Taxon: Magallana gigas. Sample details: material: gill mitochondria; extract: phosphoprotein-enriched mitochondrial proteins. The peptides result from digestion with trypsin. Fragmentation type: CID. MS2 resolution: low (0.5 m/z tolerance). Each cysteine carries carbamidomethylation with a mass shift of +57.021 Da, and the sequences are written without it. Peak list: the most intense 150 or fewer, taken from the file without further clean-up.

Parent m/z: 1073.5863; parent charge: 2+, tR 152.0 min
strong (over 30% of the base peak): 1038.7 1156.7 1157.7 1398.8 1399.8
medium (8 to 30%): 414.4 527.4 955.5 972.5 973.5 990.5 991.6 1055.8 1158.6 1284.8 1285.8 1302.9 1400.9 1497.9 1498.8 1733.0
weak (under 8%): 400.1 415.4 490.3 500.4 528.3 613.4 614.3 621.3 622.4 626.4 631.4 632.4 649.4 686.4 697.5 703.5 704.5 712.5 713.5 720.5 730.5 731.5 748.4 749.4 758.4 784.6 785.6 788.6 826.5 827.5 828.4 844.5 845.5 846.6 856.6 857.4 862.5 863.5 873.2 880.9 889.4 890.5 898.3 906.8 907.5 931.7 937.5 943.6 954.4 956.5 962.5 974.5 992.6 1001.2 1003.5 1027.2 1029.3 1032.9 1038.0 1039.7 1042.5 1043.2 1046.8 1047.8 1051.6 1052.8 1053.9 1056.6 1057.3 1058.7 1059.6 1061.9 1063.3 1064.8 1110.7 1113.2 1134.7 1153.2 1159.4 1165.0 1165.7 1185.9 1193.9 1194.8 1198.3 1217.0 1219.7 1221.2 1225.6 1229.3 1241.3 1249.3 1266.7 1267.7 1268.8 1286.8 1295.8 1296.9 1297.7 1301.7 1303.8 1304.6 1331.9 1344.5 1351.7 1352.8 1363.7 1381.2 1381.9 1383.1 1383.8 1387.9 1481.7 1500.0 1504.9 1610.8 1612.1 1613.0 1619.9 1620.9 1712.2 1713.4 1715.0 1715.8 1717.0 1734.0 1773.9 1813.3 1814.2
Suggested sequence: WFTTLVNQPQFSAVIGPLK 0.99
Backbone bonds with an ion: 9 of 18
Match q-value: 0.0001
Precursor neutral mass: 2145.158 Da
Annotation: y4 414.4, y4 isotope 415.4, y5 527.4, y5 isotope 528.3, a5 621.3, y6 626.4, b5-18 631.4, b5 649.4, y7 697.5, a6 720.5, b6-18 730.5, b6-18 isotope 731.5, b6 748.4, y8 784.6, y8 isotope 785.6, b7-18 844.5, b7-17 845.5, b7-17 isotope 846.6, b7 862.5, b7 isotope 863.5, a8 962.5, b8-18 972.5, b8-17 973.5, b8-17 isotope 974.5, b8 990.5, b8 isotope 991.6, y11 1156.7, y11 isotope 1157.7, y12-18 1266.7, y12-17 1267.7, y12 1284.8, y12 isotope 1285.8, y13 1398.8, y13 isotope 1399.8, y14 1497.9, y14 isotope 1498.8, b14 1619.9, b14 isotope 1620.9, b15 1733.0, b15 isotope 1734.0